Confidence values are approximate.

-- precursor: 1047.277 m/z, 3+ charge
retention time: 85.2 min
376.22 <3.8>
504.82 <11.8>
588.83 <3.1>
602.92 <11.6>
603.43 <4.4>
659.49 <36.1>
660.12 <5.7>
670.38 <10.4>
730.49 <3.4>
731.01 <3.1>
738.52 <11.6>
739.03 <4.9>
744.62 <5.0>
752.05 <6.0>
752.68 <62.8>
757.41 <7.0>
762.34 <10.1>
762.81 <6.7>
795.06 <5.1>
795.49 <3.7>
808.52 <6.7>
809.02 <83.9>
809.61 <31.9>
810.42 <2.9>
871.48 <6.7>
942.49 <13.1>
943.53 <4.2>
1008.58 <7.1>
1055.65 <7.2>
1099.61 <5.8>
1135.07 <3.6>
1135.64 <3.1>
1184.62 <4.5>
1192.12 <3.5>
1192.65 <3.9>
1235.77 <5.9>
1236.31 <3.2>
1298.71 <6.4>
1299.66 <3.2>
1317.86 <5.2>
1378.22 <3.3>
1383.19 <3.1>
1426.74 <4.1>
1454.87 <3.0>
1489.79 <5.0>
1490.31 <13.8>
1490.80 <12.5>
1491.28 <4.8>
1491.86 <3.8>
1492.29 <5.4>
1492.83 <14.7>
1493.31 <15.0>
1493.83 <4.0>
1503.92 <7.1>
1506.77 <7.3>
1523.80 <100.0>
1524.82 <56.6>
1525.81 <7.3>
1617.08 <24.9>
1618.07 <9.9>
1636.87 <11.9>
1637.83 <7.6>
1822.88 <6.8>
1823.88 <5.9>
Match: [TMTpro]-AVTK[TMTpro]PVLWLPQNEIANSPSTPLR
P(correct): 99%
Alternative assignments: nothing close
PTMs: a TMTpro tag on the N-terminus and a TMTpro tag on K4
Explained intensity: 73%
Backbone bonds with an ion: 15 of 22
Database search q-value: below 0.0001
Observed mass: 3138.809 Da
Ion assignments: 1523.80 -> y(14)+ | 809.02 -> b(9)++ | 752.68 -> b(8)++ | 1524.82 -> y(14)+ M+1 | 659.49 -> b(7)++ | 1617.08 -> b(9)+ | 942.49 -> y(9)+ | 1636.87 -> y(15)+ | 504.82 -> b(4)++ | 602.92 -> b(6)++ | 670.38 -> y(6)+ | 762.34 -> y(14)++ | 1618.07 -> b(9)+ M+1 | 1637.83 -> y(15)+ M+1 | 1506.77 -> y(14)-NH3+ | 1055.65 -> y(10)+ | 1008.58 -> b(4)+ | 1503.92 -> b(8)+ | 757.41 -> y(7)+ | 1822.88 -> y(16)+ | 871.48 -> y(8)+ | 1298.71 -> y(12)+ | 1235.77 -> b(17)++ | 1823.88 -> y(16)+ M+1 | 1099.61 -> b(14)++ | 1317.86 -> b(7)+ | 1184.62 -> y(11)+ | 943.53 -> y(9)+ M+1 | 1426.74 -> y(13)+ | 376.22 -> b(1)+ | 1192.12 -> b(16)++ | 1378.22 -> b(20)++ | 1299.66 -> y(12)+ M+1

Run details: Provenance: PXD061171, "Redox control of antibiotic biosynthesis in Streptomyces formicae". This sample is of Streptomyces formicae origin. Conditions of this sample: material: whole-cell biomass; medium: SFM agar; time: 5 days growth. The proteins had been digested by trypsin. Fragment spectra were generated by CID and measured on Orbitrap Eclipse. Fragment tolerance: 0.5 m/z.